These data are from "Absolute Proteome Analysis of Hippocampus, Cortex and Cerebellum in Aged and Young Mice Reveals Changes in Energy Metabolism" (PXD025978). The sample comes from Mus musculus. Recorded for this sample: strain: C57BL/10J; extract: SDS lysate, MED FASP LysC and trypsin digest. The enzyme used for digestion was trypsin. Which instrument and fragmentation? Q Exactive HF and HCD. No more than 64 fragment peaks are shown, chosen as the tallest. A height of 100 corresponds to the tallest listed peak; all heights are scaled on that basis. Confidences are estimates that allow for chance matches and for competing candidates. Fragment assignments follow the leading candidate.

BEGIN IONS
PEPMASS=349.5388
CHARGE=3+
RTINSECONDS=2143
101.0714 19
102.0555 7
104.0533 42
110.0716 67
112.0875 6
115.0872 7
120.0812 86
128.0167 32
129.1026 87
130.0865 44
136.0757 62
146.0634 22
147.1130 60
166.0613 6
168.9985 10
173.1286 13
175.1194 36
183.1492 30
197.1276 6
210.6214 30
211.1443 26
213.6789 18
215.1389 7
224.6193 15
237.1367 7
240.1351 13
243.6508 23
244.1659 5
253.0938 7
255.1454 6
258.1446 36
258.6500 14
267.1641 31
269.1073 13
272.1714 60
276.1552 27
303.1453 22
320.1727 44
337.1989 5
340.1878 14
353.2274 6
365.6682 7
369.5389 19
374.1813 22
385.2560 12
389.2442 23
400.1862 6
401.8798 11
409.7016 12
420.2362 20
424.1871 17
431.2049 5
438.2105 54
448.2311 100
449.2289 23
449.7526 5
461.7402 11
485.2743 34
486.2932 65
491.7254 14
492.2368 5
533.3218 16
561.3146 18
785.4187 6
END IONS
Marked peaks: y1 (147.1130), y2 (276.1552), y3 (389.2442), y4 (486.2932), y4 2+ (243.6508), b2 (320.1727), b3 (448.2311), b3 2+ (224.6193), b4 (561.3146), y1-H2O (129.1026), y1-NH3 (130.0865), y2-H2O (258.1446), b2-NH3 (303.1453), b3-NH3 (431.2049), a3 (420.2362), a4 (533.3218), internal-PLE (340.1878), imm. Q (101.0714), imm. E (102.0555), imm. R-NH3 (112.0875), imm. Y (136.0757)
What it could be:
* YRQLPLEK 99%
Calculated monoisotopic mass: 1045.5920 Da
Share of listed intensity explained: 45%
Bond coverage: 6 of 7
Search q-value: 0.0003
Protein match: Kelch-like protein 22 (Klhl22, Q99JN2)
Position in protein: 188-195
Organism: Mus musculus
Precursor neutral mass: 1045.595 Da
Stretches of unproven order: Y1-R2